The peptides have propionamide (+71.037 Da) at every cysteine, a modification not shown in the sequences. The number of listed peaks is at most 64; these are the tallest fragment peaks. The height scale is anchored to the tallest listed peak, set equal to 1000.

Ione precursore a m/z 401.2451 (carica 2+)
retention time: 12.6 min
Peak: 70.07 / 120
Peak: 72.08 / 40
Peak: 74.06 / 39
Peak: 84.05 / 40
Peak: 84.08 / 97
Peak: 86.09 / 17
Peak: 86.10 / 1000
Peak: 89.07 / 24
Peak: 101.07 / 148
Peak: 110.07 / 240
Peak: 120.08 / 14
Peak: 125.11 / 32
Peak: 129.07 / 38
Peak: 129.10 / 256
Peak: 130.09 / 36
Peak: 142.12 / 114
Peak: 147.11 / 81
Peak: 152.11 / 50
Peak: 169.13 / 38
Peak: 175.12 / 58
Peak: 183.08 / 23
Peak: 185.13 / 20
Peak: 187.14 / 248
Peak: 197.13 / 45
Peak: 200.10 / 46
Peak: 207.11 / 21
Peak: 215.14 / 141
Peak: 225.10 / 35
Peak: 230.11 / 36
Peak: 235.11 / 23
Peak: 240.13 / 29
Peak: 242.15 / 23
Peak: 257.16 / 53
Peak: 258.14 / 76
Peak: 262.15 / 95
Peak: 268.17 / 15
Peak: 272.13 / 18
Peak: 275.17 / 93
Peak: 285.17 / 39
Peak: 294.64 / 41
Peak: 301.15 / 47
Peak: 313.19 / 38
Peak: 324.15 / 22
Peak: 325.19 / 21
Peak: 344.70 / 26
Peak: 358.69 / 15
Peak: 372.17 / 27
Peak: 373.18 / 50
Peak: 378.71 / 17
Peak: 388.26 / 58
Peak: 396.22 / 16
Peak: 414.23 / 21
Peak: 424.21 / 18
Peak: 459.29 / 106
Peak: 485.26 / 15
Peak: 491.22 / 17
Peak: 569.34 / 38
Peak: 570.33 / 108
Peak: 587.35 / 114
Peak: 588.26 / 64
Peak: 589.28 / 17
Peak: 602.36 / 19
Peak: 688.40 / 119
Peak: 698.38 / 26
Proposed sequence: LTQAIQK, probability 50%; else ITQALQK, probability 50%
Matched peaks under the best match: imm. L/I (86.10), y1-H2O+ (129.10), a2+ (187.14), imm. Q (101.07), b2+ (215.14), y6+ (688.40), y5+ (587.35), y5-NH3+ (570.33), y4+ (459.29), imm. K-NH3 (84.08), y2+ (275.17), y1+ (147.11), y2-NH3+ (258.14), y3+ (388.26), y2-H2O+ (257.16), internal TQA (301.15), internal QA (200.10), b2-H2O+ (197.13), imm. Q-NH3 (84.05), imm. T (74.06), internal QAI (313.19), internal TQ (230.11), y1-NH3+ (130.09), y6++ (344.70), internal IQ (242.15), b4+ (414.23), b3-H2O+ (325.19), internal AI (185.13), b4-H2O+ (396.22)

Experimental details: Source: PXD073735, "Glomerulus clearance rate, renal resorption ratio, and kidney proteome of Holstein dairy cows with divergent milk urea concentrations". The sample was obtained from Bos taurus. Sample details: strain: German Holstein; material: kidney cortex and medulla; medium: total mixed ration, 15% crude protein. Protease for the digest: trypsin. The spectra were recorded on Q Exactive HF.